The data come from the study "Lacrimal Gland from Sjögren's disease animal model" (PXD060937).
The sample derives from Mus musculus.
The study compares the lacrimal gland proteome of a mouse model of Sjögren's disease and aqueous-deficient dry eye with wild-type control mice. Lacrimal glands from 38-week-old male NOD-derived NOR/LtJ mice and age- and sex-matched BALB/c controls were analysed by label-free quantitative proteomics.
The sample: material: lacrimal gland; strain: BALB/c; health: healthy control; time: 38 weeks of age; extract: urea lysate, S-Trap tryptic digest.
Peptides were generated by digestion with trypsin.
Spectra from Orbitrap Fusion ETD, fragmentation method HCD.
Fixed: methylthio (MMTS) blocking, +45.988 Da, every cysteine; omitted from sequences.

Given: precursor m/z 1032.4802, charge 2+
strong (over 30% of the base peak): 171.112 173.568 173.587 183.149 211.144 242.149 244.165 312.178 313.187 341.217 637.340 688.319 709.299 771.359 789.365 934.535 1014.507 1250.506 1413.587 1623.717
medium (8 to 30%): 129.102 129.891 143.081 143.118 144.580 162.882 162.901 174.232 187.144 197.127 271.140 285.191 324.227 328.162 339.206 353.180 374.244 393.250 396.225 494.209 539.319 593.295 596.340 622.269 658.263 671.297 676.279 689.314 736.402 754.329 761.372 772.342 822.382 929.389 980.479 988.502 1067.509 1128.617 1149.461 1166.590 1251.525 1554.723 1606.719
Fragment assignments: a2 at 143.118, b2 at 171.112, b3 at 242.149, int AAQ at 271.140, a4 at 285.191, b4 at 313.187, y3 at 374.244, y7 at 929.389, y9 at 1149.461, y10 at 1250.506, y11 at 1413.587, y13-NH3 at 1606.719, y13 at 1623.717
Likeliest peptide: GIAAQPLYTGYCNYENKI
Estimated confidence: 99%
Chemical formula: C92H138N22O28S2; Calculated monoisotopic mass: 2062.9492 Da; Precursor error: -1.6 ppm; Intensity explained: 26%; Bonds covered: 9 of 17; Protein match: Beta-hexosaminidase subunit beta (Hexb, P20060); Protein positions: 519-536; Taxon: Mus musculus; Stretches of unproven order: G1-I2, P6-L7, G10-Y11, C12-E15, N16-I18